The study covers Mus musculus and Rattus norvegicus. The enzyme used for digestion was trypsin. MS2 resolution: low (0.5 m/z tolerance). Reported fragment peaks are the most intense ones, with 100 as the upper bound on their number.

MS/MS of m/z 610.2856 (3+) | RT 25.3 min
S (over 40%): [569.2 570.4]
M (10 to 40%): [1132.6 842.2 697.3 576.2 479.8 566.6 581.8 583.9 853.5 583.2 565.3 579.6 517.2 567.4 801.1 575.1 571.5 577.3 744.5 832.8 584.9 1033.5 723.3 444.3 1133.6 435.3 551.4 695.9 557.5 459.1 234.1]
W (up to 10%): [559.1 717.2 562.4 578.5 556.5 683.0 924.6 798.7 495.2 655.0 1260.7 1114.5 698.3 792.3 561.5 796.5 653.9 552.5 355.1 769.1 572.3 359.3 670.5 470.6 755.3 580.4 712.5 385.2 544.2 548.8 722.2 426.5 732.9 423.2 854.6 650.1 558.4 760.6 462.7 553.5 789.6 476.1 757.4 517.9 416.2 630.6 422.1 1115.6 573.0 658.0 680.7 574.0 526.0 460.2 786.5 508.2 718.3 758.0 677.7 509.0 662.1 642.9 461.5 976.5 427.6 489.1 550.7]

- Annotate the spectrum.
  569.2 [y5], 570.4 [y5 iso1], 1132.6 [b11], 842.2 [b16^2+], 697.3 [y6], 479.8 [b9-H2O^2+], 853.5 [y8], 517.2 [b10^2+], 1033.5 [b10], 723.3 [b14^2+], 444.3 [b8-H2O^2+], 1133.6 [b11 iso1], 459.1 [b4-NH3], 234.1 [y2], 924.6 [y9], 798.7 [b15^2+], 495.2 [y14^3+], 1260.7 [b12], 1114.5 [b11-H2O], 698.3 [y6 iso1], 796.5 [y7], 385.2 [y3], 854.6 [y8 iso1], 1115.6 [b11-H2O iso1], 460.2 [b4-NH3 iso1], 786.5 [b7-H2O], 976.5 [b9]

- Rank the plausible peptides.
  - QM[Oxidation]AEIQSTAGVKPSC[Trioxidation]SK (prob. 0.90)

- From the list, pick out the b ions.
  b9, b10, b11, b12, b14, b15 and b16.

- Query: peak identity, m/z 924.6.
  For m/z 924.6, the assignment is y9: the last 9 residues (AGVKPSCSK), charge 1+.

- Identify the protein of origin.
  Neurexin-1 (Nrxn1, Q9CS84, Mus musculus), residues 665 to 681.

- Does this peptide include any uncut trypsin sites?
  No missed cleavages.